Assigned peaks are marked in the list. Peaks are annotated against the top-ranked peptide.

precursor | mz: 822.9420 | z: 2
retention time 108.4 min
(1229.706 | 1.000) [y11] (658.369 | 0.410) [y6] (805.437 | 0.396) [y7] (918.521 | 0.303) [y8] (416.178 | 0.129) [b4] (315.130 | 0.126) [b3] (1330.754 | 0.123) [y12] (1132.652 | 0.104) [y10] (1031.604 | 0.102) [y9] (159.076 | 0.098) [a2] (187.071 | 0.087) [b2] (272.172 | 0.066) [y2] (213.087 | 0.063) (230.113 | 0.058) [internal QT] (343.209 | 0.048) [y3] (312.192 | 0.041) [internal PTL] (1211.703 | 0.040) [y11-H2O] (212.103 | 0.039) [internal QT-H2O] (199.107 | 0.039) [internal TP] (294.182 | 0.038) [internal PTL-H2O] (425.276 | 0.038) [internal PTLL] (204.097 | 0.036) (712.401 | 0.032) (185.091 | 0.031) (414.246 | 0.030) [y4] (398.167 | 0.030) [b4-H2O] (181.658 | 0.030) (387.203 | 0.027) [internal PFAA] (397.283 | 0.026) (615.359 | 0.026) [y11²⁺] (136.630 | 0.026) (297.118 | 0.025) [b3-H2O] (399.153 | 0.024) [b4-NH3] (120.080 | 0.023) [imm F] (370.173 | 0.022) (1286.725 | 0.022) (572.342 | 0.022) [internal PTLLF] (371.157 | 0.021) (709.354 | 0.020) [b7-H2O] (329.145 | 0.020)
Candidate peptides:
1) DAQTPTLLFPFAAPR (confident, 99%)
PTMs: none; Precursor error: +1.4 ppm; Matched intensity: 91%; Bond coverage: 11 of 14; Observed mass: 1643.869 Da; Residues whose order the peaks leave open: D1-A2, P10-F11, P14-R15

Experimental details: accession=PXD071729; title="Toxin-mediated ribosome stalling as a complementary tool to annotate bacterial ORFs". Taxonomy: Mycobacterium tuberculosis H37Rv. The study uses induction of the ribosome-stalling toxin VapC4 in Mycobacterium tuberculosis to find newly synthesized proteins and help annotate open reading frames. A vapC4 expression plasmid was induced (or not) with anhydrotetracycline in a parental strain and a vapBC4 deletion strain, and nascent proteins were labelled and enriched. The digest was prepared with trypsin. The experiment used Orbitrap Eclipse as its mass spectrometer.